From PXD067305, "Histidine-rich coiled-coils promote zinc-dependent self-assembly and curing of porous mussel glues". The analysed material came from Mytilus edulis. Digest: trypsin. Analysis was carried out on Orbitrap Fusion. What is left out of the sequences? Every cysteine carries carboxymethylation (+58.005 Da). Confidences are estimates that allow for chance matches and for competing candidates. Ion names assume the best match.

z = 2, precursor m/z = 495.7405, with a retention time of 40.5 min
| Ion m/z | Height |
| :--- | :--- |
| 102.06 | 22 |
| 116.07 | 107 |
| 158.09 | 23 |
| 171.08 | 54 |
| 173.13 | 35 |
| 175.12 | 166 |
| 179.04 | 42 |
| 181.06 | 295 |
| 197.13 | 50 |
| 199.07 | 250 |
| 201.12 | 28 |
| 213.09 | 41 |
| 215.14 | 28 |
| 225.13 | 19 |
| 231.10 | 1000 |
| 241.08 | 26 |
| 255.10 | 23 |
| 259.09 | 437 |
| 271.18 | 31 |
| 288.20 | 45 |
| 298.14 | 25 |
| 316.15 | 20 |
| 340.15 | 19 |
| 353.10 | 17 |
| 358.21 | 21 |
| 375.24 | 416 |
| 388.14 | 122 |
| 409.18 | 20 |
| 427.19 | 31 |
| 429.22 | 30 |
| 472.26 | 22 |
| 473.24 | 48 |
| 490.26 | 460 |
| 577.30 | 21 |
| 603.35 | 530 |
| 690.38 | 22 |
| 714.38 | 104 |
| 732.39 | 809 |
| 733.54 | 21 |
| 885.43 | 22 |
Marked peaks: 175.12 y1 | 375.24 y3 | 490.26 y4 | 603.35 y5 | 732.39 y6 | 259.09 b2 | 388.14 b3 | 158.09 y1-NH3 | 358.21 y3-NH3 | 472.26 y4-H2O | 473.24 y4-NH3 | 714.38 y6-H2O | 241.08 b2-H2O | 231.10 a2 | 173.13 int. VT-CO | 201.12 int. VT | 298.14 int. DVT-H2O | 316.15 int. DVT | 102.06 immonium E
Call: [+42.0106]-ESEIDVTR
Estimated confidence: weak, 50%
Also possible: [+42.0106]-ESEIVDTR (very weak, 25%)
Neutral mass: 989.466 Da